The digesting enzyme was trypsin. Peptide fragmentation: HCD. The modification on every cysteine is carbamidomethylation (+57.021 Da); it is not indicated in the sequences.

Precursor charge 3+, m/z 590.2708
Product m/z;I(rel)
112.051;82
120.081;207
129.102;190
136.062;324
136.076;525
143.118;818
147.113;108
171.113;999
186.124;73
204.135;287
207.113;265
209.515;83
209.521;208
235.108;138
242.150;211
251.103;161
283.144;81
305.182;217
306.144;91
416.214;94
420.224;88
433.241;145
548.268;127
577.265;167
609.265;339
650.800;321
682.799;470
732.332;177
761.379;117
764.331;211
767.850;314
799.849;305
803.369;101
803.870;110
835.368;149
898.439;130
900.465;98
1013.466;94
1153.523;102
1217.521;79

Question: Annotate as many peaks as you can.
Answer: y1 +K = 147.113, y2 +G = 204.135, y3 +T = 305.182, y4 +Q = 433.241, y5 +D = 548.268, y7 +NV = 761.379, y8 +H = 898.439, y9 +D = 1013.466, y11 +GM[Oxidation] = 1217.521, y11++ = 609.265, y12++ +F = 682.799, y13++ +Y = 764.331, y14++ +A = 799.849, y15++ +A = 835.368, b2 +VA = 171.113, b3 +A = 242.150, y1-H2O = 129.102, y2-H2O = 186.124, y4-NH3 = 416.214, y11-CH4SO = 1153.523, y11-CH4SO++ = 577.265, y12-CH4SO++ = 650.800, y13-CH4SO++ = 732.332, y14-CH4SO++ = 767.850, y15-CH4SO++ = 803.369, a2 = 143.118, internal AY-CO = 207.113, internal AY = 235.108, internal AAY = 306.144, immonium F = 120.081, immonium Y = 136.076, y15-CH4SO++ isotope = 803.870

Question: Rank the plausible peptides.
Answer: {"VAAYFGM[Oxidation]DHNVDQTGK": 0.99}

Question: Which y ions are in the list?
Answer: y1, y2, y3, y4, y5, y7, y8, y9, y11, y12, y13, y14 and y15.

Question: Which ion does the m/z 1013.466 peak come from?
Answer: The ion y9 accounts for m/z 1013.466: the last 9 residues (DHNVDQTGK), charge 1+.

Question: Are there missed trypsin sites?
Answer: No missed cleavages.

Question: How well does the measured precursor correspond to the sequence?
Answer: The error is +1.1 ppm, given a calculated m/z of 590.2702.